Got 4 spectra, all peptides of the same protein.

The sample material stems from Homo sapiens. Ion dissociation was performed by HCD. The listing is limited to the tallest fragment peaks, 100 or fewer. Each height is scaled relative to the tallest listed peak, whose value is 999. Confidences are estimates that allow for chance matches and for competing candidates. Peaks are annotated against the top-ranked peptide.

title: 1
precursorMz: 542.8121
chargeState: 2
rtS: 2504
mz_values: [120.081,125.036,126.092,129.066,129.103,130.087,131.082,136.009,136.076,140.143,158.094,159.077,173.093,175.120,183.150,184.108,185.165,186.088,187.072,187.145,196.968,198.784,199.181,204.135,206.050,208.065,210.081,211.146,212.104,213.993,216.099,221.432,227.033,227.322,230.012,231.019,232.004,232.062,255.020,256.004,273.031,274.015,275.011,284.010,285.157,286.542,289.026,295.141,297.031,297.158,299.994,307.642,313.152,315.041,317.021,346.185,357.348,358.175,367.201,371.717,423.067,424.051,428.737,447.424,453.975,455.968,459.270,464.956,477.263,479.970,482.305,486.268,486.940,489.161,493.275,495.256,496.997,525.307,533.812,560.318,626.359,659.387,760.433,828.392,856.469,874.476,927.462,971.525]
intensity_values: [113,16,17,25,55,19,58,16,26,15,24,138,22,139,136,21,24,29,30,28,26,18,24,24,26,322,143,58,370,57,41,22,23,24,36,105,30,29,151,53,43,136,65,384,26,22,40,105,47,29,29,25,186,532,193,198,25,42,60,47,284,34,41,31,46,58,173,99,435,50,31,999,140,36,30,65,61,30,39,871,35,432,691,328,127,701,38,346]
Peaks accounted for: 158.094 (y1-NH3), 175.120 (y1), 183.150 (a2), 184.108 (int PN-CO), 211.146 (b2), 212.104 (int PN), 216.099 (int NT), 285.157 (int LGN), 295.141 (int PNT-H2O), 313.152 (int PNT), 346.185 (y3), 371.717 (y7-H2O^2), 428.737 (y8-H2O^2), 459.270 (y4), 477.263 (y9-H2O^2), 486.268 (y9^2), 525.307 (b5), 533.812 (parent-H2O^2), 560.318 (y5), 626.359 (b6), 659.387 (y6), 760.433 (y7), 856.469 (y8-H2O), 874.476 (y8), 971.525 (y9)
Candidate peptides:
1. IPNTVTLGNR, 99%

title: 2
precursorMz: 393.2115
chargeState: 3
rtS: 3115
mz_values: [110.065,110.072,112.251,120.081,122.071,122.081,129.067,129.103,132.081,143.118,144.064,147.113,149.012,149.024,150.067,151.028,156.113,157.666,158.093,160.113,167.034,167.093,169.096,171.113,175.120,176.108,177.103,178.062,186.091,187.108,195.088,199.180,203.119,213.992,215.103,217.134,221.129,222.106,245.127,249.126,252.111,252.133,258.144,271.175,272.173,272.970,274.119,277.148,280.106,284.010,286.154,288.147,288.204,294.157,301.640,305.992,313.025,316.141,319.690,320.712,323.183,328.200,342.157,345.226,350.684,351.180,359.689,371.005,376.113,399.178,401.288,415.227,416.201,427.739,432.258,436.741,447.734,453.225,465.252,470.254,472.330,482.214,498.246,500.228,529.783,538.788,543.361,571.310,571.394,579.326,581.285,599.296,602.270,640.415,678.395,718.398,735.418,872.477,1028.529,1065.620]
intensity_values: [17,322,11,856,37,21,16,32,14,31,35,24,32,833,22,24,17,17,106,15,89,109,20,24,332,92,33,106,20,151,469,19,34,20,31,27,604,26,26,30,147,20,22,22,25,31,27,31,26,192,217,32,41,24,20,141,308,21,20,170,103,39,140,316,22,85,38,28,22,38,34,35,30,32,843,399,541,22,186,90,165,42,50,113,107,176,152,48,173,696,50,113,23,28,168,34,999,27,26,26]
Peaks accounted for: 110.072 (immonium H), 120.081 (immonium F), 143.118 (int GL-CO), 158.093 (y1-NH3), 167.093 (int GH-CO), 171.113 (int GL), 175.120 (y1), 195.088 (int GH), 221.129 (a2), 222.106 (b4^2), 249.126 (b2), 252.111 (int GHG), 258.144 (int SGL), 271.175 (y2-NH3), 288.204 (y2), 294.157 (int HGV), 328.200 (y3-NH3), 342.157 (int FGH), 345.226 (y3), 351.180 (int GHGV), 399.178 (int FGHG), 415.227 (y4-NH3), 427.739 (y8-H2O^2), 432.258 (y4), 436.741 (y8^2), 465.252 (y9^2), 482.214 (b5-H2O), 500.228 (b5), 529.783 (y10-H2O^2), 538.788 (y10^2), 579.326 (y5), 581.285 (b6-H2O), 599.296 (b6), 678.395 (y6), 718.398 (y7-NH3), 735.418 (y7), 872.477 (y8)
Candidate peptides:
1. TFGHGVFSGLR, 99%

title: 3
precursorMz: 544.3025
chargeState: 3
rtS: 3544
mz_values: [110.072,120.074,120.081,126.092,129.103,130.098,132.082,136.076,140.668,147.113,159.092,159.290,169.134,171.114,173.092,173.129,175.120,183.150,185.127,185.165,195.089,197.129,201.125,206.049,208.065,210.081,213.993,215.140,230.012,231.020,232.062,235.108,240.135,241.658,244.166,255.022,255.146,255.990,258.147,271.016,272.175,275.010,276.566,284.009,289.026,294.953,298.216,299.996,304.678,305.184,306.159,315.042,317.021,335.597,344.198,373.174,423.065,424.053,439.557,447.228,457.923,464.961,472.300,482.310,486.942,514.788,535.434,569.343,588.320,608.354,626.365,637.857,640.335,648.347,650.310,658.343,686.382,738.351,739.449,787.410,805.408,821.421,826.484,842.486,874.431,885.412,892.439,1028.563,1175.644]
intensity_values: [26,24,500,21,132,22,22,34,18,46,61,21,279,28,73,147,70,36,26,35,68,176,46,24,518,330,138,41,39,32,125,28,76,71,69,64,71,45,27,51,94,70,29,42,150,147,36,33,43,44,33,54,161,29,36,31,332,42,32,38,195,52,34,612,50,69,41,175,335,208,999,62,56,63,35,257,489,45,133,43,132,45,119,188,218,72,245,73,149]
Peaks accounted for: 120.081 (immonium F), 171.114 (int LG), 173.092 (int TA), 173.129 (int SL-CO), 175.120 (y1), 197.129 (int LT-H2O), 201.125 (int SL), 215.140 (int LT), 235.108 (int FS), 240.135 (b2-H2O), 241.658 (y4^2), 255.146 (y2-NH3), 258.147 (b2), 272.175 (y2), 304.678 (y6-H2O^2), 373.174 (b3), 482.310 (y4), 569.343 (y5), 608.354 (y6-H2O), 626.365 (y6), 640.335 (b6-H2O), 658.343 (b6), 739.449 (y7), 787.410 (b7-H2O), 805.408 (b7), 826.484 (y8), 874.431 (b8-H2O), 892.439 (b8)
Candidate peptides:
1. KEDLTAFSLGSPLPR, 99%

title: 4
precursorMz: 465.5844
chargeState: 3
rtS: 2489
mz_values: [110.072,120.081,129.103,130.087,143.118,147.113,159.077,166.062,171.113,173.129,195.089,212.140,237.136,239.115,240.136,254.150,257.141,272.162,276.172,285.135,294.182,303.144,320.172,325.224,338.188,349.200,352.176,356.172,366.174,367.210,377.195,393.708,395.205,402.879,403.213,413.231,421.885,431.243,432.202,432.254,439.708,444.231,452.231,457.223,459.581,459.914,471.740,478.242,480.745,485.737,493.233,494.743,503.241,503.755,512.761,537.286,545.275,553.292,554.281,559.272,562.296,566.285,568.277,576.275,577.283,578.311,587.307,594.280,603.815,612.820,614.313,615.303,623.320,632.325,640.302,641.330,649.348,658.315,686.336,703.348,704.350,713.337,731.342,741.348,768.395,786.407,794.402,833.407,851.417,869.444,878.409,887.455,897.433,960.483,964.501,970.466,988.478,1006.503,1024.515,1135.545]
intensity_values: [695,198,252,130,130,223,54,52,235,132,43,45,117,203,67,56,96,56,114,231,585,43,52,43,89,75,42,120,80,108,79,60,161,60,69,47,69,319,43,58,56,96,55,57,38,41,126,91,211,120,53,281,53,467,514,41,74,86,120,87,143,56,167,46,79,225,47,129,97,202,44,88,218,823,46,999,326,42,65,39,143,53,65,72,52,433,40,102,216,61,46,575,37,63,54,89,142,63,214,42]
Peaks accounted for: 110.072 (immonium H), 120.081 (immonium F), 129.103 (y1-H2O), 130.087 (y1-NH3), 143.118 (a2), 147.113 (y1), 159.077 (int GT), 171.113 (b2), 237.136 (int VH), 239.115 (int HT), 254.150 (b3-H2O), 257.141 (int FH-CO), 272.162 (b3), 276.172 (y2-H2O), 285.135 (int FH), 294.182 (y2), 356.172 (int HAF), 393.708 (y6^2), 395.205 (int GTVH), 413.231 (y3-H2O), 431.243 (y3), 432.202 (int FHF), 444.231 (y7^2), 457.223 (int THAF), 459.581 (parent-H2O^3), 459.914 (parent-H2O^3+i), 493.233 (int HAFH), 503.241 (int AFHF), 503.755 (y8-H2O^2), 512.761 (y8^2), 553.292 (y9-H2O^2), 562.296 (y9^2), 578.311 (y4), 603.815 (y10-H2O^2), 612.820 (y10^2), 632.325 (y5-NH3), 641.330 (y11^2), 649.348 (y5), 786.407 (y6), 869.444 (y7-H2O), 887.455 (y7), 964.501 (b9), 1006.503 (y8-H2O), 1024.515 (y8)
Candidate peptides:
1. LGTVHTHAFHFK, 99%

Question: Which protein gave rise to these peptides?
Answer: Amine oxidase [copper-containing] 2 (AOC2, O75106).

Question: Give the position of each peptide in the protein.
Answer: TFGHGVFSGLR (332-342), LGTVHTHAFHFK (512-523), KEDLTAFSLGSPLPR (567-581), IPNTVTLGNR (687-696).

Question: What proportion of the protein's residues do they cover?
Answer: In residues: 48 of 756, or 6%.